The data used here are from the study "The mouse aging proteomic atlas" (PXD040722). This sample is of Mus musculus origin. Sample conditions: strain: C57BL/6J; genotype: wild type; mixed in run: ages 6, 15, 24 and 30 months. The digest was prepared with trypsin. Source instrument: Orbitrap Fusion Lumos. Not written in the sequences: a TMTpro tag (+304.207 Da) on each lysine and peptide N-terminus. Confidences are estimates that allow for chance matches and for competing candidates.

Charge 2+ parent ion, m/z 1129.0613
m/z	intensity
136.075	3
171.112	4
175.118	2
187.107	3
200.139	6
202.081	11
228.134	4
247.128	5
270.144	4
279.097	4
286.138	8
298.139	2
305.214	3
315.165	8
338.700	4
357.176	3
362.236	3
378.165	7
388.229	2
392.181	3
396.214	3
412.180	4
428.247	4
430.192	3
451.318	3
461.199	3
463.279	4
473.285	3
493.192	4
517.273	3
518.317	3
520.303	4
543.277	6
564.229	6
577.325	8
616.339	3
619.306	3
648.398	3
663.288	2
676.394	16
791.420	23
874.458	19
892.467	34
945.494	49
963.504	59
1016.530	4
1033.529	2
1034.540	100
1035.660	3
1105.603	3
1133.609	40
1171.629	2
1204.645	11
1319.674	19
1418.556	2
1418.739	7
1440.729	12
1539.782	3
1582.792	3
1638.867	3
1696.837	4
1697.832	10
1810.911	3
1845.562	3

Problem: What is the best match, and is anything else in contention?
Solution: GTGGVDTAAVADVYDISNID
P(correct): 99%

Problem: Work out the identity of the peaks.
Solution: b9 (1034.540), b8 (963.504), b8-H2O (945.494), b10 (1133.609), b7 (892.467), b6 (791.420), b7-H2O (874.458), b12 (1319.674), b5 (676.394), int SN (202.081), b11 (1204.645), b4 (577.325), int ISN (315.165), int VAD (286.138), b13 (1418.739), int DVY (378.165), int NI-CO (200.139), y5-H2O (543.277), y2 (247.128), int YD (279.097), b9-H2O (1016.530), int AV (171.112), int NI (228.134), b3 (520.303), b15 (1696.837), int DVYD (493.192), b2 (463.279), int ISNI (428.247), intact tag (305.214), immonium Y (136.075), int YDI (392.181), int AVAD (357.176), b1 (362.236), y4-H2O (430.192), a5 (648.398)